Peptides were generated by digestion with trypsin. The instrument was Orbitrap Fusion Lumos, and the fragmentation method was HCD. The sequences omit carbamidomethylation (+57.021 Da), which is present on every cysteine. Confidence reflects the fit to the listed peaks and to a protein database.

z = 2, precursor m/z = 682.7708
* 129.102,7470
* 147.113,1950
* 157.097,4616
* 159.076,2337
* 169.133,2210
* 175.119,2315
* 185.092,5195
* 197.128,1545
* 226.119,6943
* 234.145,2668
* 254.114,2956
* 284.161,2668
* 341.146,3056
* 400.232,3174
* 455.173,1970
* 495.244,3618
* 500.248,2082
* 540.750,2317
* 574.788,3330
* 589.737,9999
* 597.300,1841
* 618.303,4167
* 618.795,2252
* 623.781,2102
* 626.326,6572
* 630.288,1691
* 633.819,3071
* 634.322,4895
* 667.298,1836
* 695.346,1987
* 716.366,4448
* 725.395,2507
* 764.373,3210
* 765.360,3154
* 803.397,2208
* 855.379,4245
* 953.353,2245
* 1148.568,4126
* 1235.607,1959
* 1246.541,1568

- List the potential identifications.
  #1 GEPQCS(ph)PEGPAR, probability 0.99

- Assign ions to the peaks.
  {"159.076": "a2", "175.119": "y1", "226.119": "int(GPA)", "400.232": "y4", "540.750": "y10-H3PO4++", "589.737": "y10++", "626.326": "y6", "695.346": "y7-H3PO4", "855.379": "y8-H3PO4", "953.353": "y8"}